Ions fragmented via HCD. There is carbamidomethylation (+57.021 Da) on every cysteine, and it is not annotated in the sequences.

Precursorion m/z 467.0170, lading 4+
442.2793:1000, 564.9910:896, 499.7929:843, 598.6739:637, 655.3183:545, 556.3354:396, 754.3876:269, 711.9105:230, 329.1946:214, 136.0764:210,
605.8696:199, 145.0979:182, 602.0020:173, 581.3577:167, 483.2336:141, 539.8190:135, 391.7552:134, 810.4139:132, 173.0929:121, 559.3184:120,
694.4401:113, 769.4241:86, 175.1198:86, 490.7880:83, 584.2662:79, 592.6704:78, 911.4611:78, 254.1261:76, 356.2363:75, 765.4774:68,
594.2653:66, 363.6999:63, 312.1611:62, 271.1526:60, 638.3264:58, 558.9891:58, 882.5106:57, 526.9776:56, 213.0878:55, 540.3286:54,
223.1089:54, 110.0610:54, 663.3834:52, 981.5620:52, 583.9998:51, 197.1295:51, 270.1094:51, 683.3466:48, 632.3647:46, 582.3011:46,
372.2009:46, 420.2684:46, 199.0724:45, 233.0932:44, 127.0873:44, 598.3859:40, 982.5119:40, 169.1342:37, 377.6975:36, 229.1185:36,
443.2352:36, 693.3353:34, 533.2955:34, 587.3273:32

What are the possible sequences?
- ATNRPDVLDTALLRPGR	high

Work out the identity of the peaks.
ion	m/z
a2	145.10
b2	173.09
y1	175.12
int. PD	213.09
int. LD	229.12
b3-17	270.11
int. NR	271.15
y3	329.19
y6(2+)	356.24
int. TNR	372.20
b7(2+)	377.70
y7(2+)	391.76
y8(2+)	442.28
b4	443.24
int. NRPD	483.23
y9-18(2+)	490.79
y9(2+)	499.79
y14(3+)	526.98
y10(2+)	556.34
y15(3+)	564.99
y5-17	581.36
y5	598.39
y16(3+)	598.67
y11(2+)	605.87
b6	655.32
y12(2+)	663.38
y6-17	694.44
y13(2+)	711.91
b7	754.39
y7-17	765.48

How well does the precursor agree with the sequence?
Referenced to the computed m/z of 467.0142, the error is +5.9 ppm.

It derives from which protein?
ATPase family gene 2 protein homolog B (AFG2B, Q9BVQ7), residues 627 to 643.

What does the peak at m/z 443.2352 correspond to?
Assignment for m/z 443.2352: b4, i.e. the first 4 residues (ATNR), charge 1+.